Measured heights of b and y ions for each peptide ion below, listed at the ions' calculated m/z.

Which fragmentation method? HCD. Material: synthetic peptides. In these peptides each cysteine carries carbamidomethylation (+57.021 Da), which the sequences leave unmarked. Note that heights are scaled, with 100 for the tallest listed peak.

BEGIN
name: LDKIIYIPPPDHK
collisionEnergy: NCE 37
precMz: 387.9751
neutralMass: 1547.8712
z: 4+
#m/z  intensité  attribution
593.304  100  y5
284.172  69  y2
147.113  67  y1
496.251  63  y4
470.297  51  b4
746.445  41  b6
357.213  37  b3
633.361  37  b11²⁺
583.381  20  b5
690.357  19  y6
399.199  14  y3
297.156  14  y5²⁺
345.682  14  y6²⁺
229.118  5  b2
END

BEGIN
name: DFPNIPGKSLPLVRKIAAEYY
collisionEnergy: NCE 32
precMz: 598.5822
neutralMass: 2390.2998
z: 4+
#m/z  intensité  attribution
903.020  100  y16²⁺
710.409  95  y19³⁺
182.081  57  y1
263.103  38  b2
345.145  34  y2
602.349  12  y16³⁺
661.877  8  y11²⁺
959.562  7  y17²⁺
959.567  7  b18²⁺
508.292  7  y13³⁺
854.493  6  y15²⁺
1016.583  5  y18²⁺
678.058  5  y18³⁺
1322.747  4  y11
761.935  4  y13²⁺
640.044  4  y17³⁺
640.047  4  b18³⁺
825.983  3  y14²⁺
END

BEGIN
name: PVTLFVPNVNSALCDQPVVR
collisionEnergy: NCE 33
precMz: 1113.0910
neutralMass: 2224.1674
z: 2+
#m/z  intensité  attribution
1568.785  100  y14
298.176  45  b3
411.260  34  b4
598.367  32  y5
558.329  31  b5
197.128  16  b2
1667.853  12  y15
470.309  12  y4
657.397  11  b6
1258.621  10  y11
1057.546  6  y9
873.425  6  y7
1814.922  5  y16
175.119  5  y1
1357.689  4  y12
1144.578  4  y10
986.509  3  y8
END

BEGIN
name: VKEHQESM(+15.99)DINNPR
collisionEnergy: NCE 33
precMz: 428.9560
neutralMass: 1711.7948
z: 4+
#m/z  intensité  attribution
500.258  100  y4
272.172  40  y2
550.737  38  b9²⁺
419.706  23  b7²⁺
386.215  21  y3
175.119  16  y1
493.224  15  b8²⁺
494.272  6  b4
751.373  5  b6
376.190  4  b6²⁺
228.171  4  b2
622.331  3  b5
1100.468  3  b9
136.589  3  y2²⁺
838.405  3  b7
613.342  2  y5
357.213  2  b3
311.669  2  b5²⁺
728.369  1  y6
329.152  1  b8³⁺
247.640  1  b4²⁺
721.322  1  b12²⁺
607.280  1  b10²⁺
985.441  1  b8
280.140  1  b7³⁺
367.494  1  b9³⁺
250.632  1  y4²⁺
405.189  1  b10³⁺
664.301  1  b11²⁺
610.272  1  y10²⁺
END

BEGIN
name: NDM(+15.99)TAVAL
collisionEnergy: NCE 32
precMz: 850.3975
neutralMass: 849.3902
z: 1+
#m/z  intensité  attribution
377.113  100  b3
549.197  64  b5
478.160  54  b4
230.077  34  b2
648.266  17  b6
203.139  5  y2
719.303  4  b7
302.207  2  y3
END

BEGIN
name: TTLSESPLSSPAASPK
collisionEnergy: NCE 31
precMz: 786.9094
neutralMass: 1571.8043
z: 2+
#m/z  intensité  attribution
954.525  100  y10
1041.557  57  y11
570.325  41  y6
1257.632  30  y13
744.389  28  y8
203.103  26  b2
657.357  19  y7
244.166  17  y2
1170.600  17  y12
477.766  11  y10²⁺
331.198  11  y3
1171.584  10  b12
403.219  8  b4
857.473  7  y9
402.235  6  y4
1370.716  5  y14
521.282  4  y11²⁺
316.187  4  b3
147.113  3  y1
619.293  2  b6
532.261  2  b5
685.862  2  y14²⁺
629.320  1  y13²⁺
END

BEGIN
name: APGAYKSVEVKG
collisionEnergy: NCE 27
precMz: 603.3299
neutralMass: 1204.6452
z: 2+
#m/z  intensité  attribution
567.811  100  y11²⁺
1002.525  73  b10
903.457  46  b9
204.134  46  y2
565.814  37  b11²⁺
303.203  32  y3
1037.563  27  y10
909.504  18  y8
519.285  16  y10²⁺
297.156  13  b4
746.441  12  y7
169.097  11  b2
618.346  10  y6
226.119  10  b3
460.219  9  b5
588.314  8  b6
774.414  6  b8
501.766  6  b10²⁺
452.232  5  b9²⁺
980.541  4  y9
490.774  3  y9²⁺
675.346  3  b7
531.314  2  y5
1134.615  2  y11
455.256  1  y8²⁺
END

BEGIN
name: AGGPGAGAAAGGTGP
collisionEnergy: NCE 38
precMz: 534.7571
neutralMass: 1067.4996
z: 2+
#m/z  intensité  attribution
173.092  100  y2
116.071  92  y1
411.199  24  b6
340.162  18  b5
539.257  12  b8
468.220  12  b7
283.140  11  b4
610.294  10  b9
274.140  7  y3
681.331  4  b10
129.066  4  b2
186.087  4  b3
459.220  2  y6
388.183  2  y5
795.374  2  b12
738.353  2  b11
530.257  1  y7
331.161  1  y4
896.422  1  b13
953.444  1  b14
END

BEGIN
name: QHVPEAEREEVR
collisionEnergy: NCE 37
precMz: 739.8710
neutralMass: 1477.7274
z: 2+
#m/z  intensité  attribution
266.125  100  b2
274.187  95  y2
365.193  83  b3
1114.549  69  y9
175.119  53  y1
1205.555  36  b10
557.778  34  y9²⁺
607.312  25  y10²⁺
688.374  13  y5
END

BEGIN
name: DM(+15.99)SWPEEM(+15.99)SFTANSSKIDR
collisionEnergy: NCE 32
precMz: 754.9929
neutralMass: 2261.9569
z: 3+
#m/z  intensité  attribution
864.399  100  y15²⁺
263.070  65  b2
175.119  36  y1
350.102  32  b3
991.517  31  y9
890.469  31  y8
1225.617  26  y11
1138.585  22  y10
819.432  21  y7
751.351  16  y13²⁺
705.389  15  y6
957.439  10  y16²⁺
613.312  9  y11²⁺
290.146  7  y2
END

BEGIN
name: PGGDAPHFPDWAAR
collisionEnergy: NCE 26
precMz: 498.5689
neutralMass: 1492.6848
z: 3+
#m/z  intensité  attribution
316.643  100  b7²⁺
715.352  79  y6
698.823  53  y13²⁺
390.177  45  b8²⁺
358.180  22  y6²⁺
632.279  21  b7
503.272  17  y4
431.714  12  y7²⁺
862.421  12  y7
670.313  12  y12²⁺
495.220  10  b6
548.770  9  y9²⁺
584.288  9  y10²⁺
155.081  9  b2
327.130  8  b4
496.217  8  b10²⁺
175.119  7  y1
398.167  6  b5
618.299  5  y5
500.243  5  y8²⁺
779.347  3  b8
641.802  3  y11²⁺
212.103  3  b3
317.193  2  y3
999.480  2  y8
624.775  1  b12²⁺
246.156  1  y2
438.704  1  b9²⁺
END

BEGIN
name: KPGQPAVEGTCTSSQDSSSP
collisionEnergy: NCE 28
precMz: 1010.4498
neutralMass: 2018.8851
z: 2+
#m/z  intensité  attribution
678.393  100  b7
807.436  59  b8
822.370  51  b16²⁺
411.235  49  b4
1125.536  49  b11
1226.583  44  b12
203.103  44  y2
1313.615  43  b13
1400.647  42  b14
965.505  41  b10
116.071  39  y1
226.155  33  b2
579.325  29  b6
1528.706  22  b15
865.886  21  b17²⁺
952.918  17  b19²⁺
764.857  16  b15²⁺
864.457  14  b9
1643.733  13  b16
700.827  10  b14²⁺
909.402  9  b18²⁺
END